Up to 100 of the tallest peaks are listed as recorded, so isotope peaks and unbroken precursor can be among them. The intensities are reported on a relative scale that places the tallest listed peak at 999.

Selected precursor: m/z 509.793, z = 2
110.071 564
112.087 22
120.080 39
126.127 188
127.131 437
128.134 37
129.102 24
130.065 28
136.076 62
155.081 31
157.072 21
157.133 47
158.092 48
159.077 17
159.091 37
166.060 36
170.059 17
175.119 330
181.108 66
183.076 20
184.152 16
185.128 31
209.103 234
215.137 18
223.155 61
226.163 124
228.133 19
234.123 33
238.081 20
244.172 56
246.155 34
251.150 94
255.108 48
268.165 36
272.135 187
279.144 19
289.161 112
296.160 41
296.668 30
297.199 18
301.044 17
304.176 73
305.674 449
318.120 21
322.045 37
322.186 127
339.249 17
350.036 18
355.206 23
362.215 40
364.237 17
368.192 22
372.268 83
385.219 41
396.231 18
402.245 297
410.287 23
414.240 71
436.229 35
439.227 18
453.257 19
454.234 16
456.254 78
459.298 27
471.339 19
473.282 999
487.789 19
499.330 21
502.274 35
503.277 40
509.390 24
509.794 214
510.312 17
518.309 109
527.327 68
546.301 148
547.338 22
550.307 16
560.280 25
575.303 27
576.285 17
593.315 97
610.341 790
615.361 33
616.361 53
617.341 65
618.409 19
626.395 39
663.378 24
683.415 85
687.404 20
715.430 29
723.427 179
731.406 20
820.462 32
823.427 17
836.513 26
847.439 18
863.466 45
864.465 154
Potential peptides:
#1 (pyro)-QALLHAINR	very high, 99%
Molecular formula: C45H75N15O12 | Calculated mass: 1017.5720 Da | Explained intensity: 67% | Bonds covered: 7 of 8 | Protein match: ABC transporter substrate-binding protein (KCV87_19495, A0AA45R1I7) | Residues: 335-343 | Organism: Actinosynnema pretiosum | Neutral mass: 1017.571 Da
What each peak is:
473.282,y4
610.341,y5
110.071,H immonium
305.674,y5^2+
175.119,y1
402.245,y3
209.103,int(HA)
509.794,precursor^2+
272.135,y2-NH3
723.427,y6
546.301,b5
322.186,int(LHA)
289.161,y2
518.309,a5
593.315,y5-NH3
251.150,int(LH)
456.254,y4-NH3
181.108,int(HA-CO)
617.341,b6
223.155,int(LH-CO)
158.092,y1-NH3
157.133,int(AL-CO)
385.219,y3-NH3
296.160,b3
362.215,y6^2+
268.165,a3
436.229,int(HAIN)
155.081,a2
185.128,int(AL)
836.513,y7
112.087,R-NH3 immonium
183.076,b2
228.133,int(IN)

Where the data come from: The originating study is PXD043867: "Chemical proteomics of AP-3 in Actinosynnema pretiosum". The biological source of the sample is Actinosynnema pretiosum. The study asks which proteins of the ansamitocin P-3 (AP-3) producer Actinosynnema pretiosum bind its own product. Cell lysates were photo-crosslinked with an AP-3-derived diazirine-alkyne probe (QG-YNE) or a control probe lacking AP-3 (dead-YNE), enriched on streptavidin, and compared by TMT 2-plex in three assays with different UV exposure times. Protein cleavage by trypsin. Setup: Orbitrap Fusion Lumos, HCD.